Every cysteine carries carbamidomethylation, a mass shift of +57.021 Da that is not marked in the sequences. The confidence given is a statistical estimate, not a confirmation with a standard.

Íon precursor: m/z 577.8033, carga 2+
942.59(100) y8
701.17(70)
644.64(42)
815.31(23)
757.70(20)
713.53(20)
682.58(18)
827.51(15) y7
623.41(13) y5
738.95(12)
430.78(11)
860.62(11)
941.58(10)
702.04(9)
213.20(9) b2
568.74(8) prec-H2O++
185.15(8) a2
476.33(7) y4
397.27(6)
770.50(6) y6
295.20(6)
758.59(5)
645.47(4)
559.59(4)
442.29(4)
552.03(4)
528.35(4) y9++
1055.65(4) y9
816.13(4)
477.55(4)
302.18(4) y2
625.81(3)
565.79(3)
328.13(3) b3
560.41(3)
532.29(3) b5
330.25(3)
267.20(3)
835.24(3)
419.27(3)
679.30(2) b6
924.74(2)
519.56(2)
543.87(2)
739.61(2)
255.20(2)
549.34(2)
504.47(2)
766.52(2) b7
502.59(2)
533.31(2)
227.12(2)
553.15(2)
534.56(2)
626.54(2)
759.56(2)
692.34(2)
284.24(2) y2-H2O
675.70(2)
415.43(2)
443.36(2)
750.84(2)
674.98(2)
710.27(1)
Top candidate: VIDGFFSSFK[+8.0142] [confident]
Modifications: a heavy SILAC label on K10
Formula: C50[13C]6H79N9[15N]2O15
Precursor mass error: +1.8 ppm
Intensity explained: 35%
Backbone bonds with an ion: 8 of 9
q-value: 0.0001
Order taken from the database: F9-K10

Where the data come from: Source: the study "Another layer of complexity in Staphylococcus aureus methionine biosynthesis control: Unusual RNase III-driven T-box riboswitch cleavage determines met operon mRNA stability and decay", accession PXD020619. The sample comes from Staphylococcus aureus subsp. aureus str. Newman. The peptides result from digestion with trypsin. The technique used to fragment the peptides was CID. Fragment masses are of low resolution, good to about 0.5 m/z.